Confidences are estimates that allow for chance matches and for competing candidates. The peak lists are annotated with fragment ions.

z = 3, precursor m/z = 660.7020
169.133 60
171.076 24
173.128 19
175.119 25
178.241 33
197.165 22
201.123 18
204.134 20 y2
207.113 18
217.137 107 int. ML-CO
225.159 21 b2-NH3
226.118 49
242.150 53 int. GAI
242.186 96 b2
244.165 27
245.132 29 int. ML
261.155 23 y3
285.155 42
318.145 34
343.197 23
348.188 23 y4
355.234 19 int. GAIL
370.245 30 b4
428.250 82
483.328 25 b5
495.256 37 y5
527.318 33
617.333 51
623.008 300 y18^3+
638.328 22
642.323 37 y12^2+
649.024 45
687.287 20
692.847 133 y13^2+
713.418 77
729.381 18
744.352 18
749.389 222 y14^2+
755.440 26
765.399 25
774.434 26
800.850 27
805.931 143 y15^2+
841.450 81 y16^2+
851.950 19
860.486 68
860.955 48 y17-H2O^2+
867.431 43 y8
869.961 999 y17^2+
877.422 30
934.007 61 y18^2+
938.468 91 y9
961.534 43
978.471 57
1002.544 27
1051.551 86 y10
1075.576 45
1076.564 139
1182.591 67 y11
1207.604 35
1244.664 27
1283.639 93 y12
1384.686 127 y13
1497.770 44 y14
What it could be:
1) LKGAILTTMLATRN(+0.98)FSGGK: 80%

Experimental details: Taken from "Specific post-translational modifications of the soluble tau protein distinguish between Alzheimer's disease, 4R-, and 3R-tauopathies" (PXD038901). Organism: Homo sapiens. Sample details: material: post mortem brain cortex. Proteins were digested with trypsin. These are HCD spectra acquired on Orbitrap Fusion Lumos.